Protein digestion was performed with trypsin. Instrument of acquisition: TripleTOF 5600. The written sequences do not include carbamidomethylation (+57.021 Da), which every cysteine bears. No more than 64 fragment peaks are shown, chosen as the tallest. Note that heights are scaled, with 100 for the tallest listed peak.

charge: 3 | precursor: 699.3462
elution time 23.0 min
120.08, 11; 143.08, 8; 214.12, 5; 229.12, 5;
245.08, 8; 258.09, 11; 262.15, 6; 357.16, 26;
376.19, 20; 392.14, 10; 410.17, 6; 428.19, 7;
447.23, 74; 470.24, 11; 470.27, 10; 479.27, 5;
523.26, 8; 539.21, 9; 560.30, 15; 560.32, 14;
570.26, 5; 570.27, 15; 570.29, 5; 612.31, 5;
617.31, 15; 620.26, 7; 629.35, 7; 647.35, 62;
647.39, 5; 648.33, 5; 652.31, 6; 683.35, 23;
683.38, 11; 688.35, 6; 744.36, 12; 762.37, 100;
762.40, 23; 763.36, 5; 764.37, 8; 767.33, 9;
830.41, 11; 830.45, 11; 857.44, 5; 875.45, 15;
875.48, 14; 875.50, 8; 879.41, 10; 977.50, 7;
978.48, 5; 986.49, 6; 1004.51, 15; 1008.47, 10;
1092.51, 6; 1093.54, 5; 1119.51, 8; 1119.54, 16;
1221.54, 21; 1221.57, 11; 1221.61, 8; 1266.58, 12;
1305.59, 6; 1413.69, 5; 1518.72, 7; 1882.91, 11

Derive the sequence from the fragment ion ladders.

In neutral form, the 3+ precursor at m/z 699.3462 has a mass of 2095.017 Da.

y series (read from the C-terminus; start 19.018, water plus a proton):
y2 262.15: +243.13 = a mass that would fit D + K, or R + S
y3 376.19: +114.04 = N
y4 447.23: +71.04 = A
y5 560.32: +113.09 = L/I
y6 647.35: +87.03 = S
y7 762.37: +115.02 = D
y8 875.45: +113.08 = L/I
y9 1004.51: +129.06 = E
y10 1119.54: +115.03 = D
y12 1413.69: +294.15 = a mass that would fit F + F
y? 1882.91: +469.22 = a gap, not read here
MH+ exceeds the last y ion by 213.11, corresponding to a mass that would fit G + R, or N + V

Series: b; read from: N-terminus; start: a proton (1.007):
b2 143.08: +142.07 = a mass that would fit A + A
b3 214.12: +71.04 = A
b? 570.27: +356.15 = a gap, not read here
b? 683.35: +113.08 = L/I
b? 830.41: +147.06 = F
b? 1092.51: +262.10 = a mass that would fit D + F, or M + M

Across the two ladders, b 830.41 to the complement of y 1119.54: 147.08 = F

Reading, N- to C-terminus: [142.07]A[356.15]LFFDELDSLAN[243.13] (unresolved stretches are given as masses). Mass does not tell L from I, so L stands for either.

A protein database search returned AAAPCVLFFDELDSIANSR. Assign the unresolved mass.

AA accounts for the 142.07 gap (calc. 142.074).
PC[Carbamidomethyl]V accounts for the 356.15 gap (calc. 356.152).
SR accounts for the 243.13 gap (calc. 243.133).
Calculated mass 2095.004 Da; observed 2095.017 Da.

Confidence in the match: 99%
Labelled peaks: 762.37 is y7+, 447.23 is y4+, 647.35 is y6+, 357.16 is internal-PCV, 683.35 is b7+, 376.19 is y3+, 1119.54 is y10+, 875.45 is y8+, 617.31 is internal-PCVLF, 1004.51 is y9+, 570.27 is b6+, 560.32 is y5+, 1266.58 is y11+, 744.36 is y7-H2O+, 120.08 is Imm-F, 1221.57 is b11+, 258.09 is internal-PC, 830.41 is b8+, 1882.91 is y16+, 392.14 is internal-FDE, 245.08 is internal-DE, 523.26 is internal-LFFD, 143.08 is b2+, 977.50 is b9+, 629.35 is y6-H2O+, 262.15 is y2+, 986.49 is y9-H2O+, 1092.51 is b10+, 857.44 is y8-H2O+, 229.12 is internal-LD, 214.12 is b3+, 1413.69 is y12+